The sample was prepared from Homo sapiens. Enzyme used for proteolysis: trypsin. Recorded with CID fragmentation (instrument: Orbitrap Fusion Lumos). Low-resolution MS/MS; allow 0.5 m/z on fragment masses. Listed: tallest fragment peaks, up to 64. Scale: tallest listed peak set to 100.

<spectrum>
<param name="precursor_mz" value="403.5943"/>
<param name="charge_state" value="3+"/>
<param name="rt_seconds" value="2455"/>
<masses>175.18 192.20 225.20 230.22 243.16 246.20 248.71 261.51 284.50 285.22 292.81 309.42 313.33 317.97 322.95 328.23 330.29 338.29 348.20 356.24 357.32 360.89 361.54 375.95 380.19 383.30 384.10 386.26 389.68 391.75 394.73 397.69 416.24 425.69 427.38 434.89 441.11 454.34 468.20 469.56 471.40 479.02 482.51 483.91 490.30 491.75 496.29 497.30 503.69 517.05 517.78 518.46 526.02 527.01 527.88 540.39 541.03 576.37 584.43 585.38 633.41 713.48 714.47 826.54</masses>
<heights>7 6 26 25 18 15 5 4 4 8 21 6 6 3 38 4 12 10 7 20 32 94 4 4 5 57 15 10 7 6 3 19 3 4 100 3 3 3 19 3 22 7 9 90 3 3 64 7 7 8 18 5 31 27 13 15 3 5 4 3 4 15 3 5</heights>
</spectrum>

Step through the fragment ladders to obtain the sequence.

The precursor, m/z 403.5943 with charge state 3+, has neutral mass 1207.761 Da.

y series, reading in from the C-terminus, initial value water plus a proton (19.018):
y1 175.18: +156.16 = R
y2 246.20: +71.02 = A
y3 383.30: +137.10 = H
y4 496.29: +112.99 = L/I
Delta mass, final y ion to intact peptide (MH+): 712.48 = an unassigned stretch

b ions: N-terminus first, starting mass one proton (1.007):
b2 243.16: +242.15 = a gap, perhaps E + L/I, or N + Q
b3 356.24: +113.08 = L/I
b4 713.48: +357.24 = K(+229.16)
b5 826.54: +113.06 = L/I
MH+ - H2O - last b ion: 364.22 = an unassigned stretch

Sequence with mass gaps: <242.15>LK[TMT6plex]LHAR. I and L are not distinguished.

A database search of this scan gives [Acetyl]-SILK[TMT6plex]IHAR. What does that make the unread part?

242.15 Da is [Acetyl]-SI, whose residues add up to 242.127.
Peptide mass: 1207.760 Da (calculated).

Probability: 99%
Fragment assignments:
175.18,y1
246.20,y2
383.30,y3
496.29,y4
248.71,y4²⁺
427.38,y5²⁺
285.22,y5³⁺
483.91,y6²⁺
322.95,y6³⁺
540.39,y7²⁺
360.89,y7³⁺
243.16,b2
356.24,b3
713.48,b4
357.32,b4²⁺
826.54,b5
482.51,b6²⁺
517.78,b7²⁺
225.20,b2-H2O
338.29,b3-H2O
328.23,a3
397.69,prec-H2O³⁺
384.10,y3 M+1
497.30,y4 M+1
714.47,b4 M+1